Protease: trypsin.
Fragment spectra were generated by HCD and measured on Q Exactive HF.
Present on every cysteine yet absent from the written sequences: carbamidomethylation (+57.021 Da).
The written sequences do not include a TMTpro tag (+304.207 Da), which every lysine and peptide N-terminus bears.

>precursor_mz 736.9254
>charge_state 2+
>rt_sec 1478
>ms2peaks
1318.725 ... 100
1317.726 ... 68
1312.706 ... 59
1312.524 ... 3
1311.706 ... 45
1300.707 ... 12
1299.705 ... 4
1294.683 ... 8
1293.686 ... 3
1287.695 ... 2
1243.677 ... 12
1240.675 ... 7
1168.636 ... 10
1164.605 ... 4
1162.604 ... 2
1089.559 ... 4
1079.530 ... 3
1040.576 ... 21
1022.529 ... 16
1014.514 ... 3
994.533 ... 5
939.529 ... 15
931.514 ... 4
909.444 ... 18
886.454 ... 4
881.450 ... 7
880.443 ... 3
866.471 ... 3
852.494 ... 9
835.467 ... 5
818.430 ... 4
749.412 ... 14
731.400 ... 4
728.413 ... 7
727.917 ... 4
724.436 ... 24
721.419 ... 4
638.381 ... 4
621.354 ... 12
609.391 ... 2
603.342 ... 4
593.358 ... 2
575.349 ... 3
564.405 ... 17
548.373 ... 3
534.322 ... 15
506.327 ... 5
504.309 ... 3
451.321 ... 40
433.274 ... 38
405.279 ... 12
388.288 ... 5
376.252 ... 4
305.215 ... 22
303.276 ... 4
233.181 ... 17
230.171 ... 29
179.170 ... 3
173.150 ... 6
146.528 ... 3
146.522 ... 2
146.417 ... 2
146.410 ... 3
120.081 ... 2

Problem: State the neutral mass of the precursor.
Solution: 1471.836 Da, which is the difference m/z − 1.00728 multiplied by 2.

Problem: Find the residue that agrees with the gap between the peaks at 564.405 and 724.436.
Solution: The residue matching the gap of 160.031 is cysteine (C) with carbamidomethylation, residue mass 160.031.

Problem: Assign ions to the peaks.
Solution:
| m/z | ion |
|---|---|
| 451.32 | y1 |
| 564.41 | y2 |
| 724.44 | y3 |
| 852.49 | y4 |
| 939.53 | y5 |
| 1040.58 | y6 |
| 433.27 | b1 |
| 534.32 | b2 |
| 621.35 | b3 |
| 749.41 | b4 |
| 909.44 | b5 |
| 1022.53 | b6 |
| 835.47 | y4-NH3 |
| 603.34 | b3-H2O |
| 731.40 | b4-H2O |
| 405.28 | a1 |
| 506.33 | a2 |
| 593.36 | a3 |
| 721.42 | a4 |
| 881.45 | a5 |
| 994.53 | a6 |
| 727.92 | precursor-H2O^2 |
| 728.41 | precursor-NH3^2 |
| 305.22 | cleaved tag |

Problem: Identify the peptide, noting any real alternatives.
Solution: QTSQCLK (99%)